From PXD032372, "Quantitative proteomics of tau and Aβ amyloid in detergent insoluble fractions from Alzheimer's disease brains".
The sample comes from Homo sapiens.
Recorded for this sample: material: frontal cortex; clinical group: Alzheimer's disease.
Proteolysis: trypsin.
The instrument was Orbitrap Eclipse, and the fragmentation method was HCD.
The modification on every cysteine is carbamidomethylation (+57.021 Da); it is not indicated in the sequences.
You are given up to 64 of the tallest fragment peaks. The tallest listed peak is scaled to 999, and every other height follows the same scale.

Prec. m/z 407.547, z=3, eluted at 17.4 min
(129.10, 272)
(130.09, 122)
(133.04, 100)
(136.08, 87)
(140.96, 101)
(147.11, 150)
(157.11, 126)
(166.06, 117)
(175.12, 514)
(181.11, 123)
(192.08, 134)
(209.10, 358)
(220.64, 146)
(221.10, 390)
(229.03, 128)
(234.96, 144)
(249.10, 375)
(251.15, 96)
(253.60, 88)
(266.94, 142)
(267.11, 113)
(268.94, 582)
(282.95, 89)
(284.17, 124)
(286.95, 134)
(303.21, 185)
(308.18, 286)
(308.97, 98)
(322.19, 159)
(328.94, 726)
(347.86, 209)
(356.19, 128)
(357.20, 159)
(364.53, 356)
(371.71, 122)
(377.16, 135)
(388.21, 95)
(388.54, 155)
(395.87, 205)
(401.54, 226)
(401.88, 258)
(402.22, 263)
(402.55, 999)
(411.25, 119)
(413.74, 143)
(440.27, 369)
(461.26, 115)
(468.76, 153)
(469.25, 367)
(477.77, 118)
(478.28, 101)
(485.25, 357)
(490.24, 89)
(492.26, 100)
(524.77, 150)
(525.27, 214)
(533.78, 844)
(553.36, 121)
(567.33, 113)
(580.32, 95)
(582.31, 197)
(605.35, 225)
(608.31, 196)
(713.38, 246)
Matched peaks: imm. C(cam) (133.04), y1-H2O (157.11), y1 (175.12), y3^2 (220.64), b2-H2O (249.10), b2 (267.11), y2 (303.21), y5^2 (357.20), y8^3 (364.53), b3-H2O (377.16), precursor-H2O^3 (401.54), precursor-H2O^3 M+1 (401.88), precursor-H2O^3 M+2 (402.22), y6^2 (413.74), y3 (440.27), y7-NH3^2 (469.25), y7^2 (477.77), b4-H2O (490.24), y4 (553.36), y5 (713.38)
Assignment: EHQICIHKR, secure, 99%
Elemental formula: C51H85N19O14S
Explained intensity: 32%
Bond coverage: 8 of 8
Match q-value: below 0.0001
Source protein: Autophagy-related protein 9A (ATG9A, Q7Z3C6)
Protein positions: 193-201
Taxon: Homo sapiens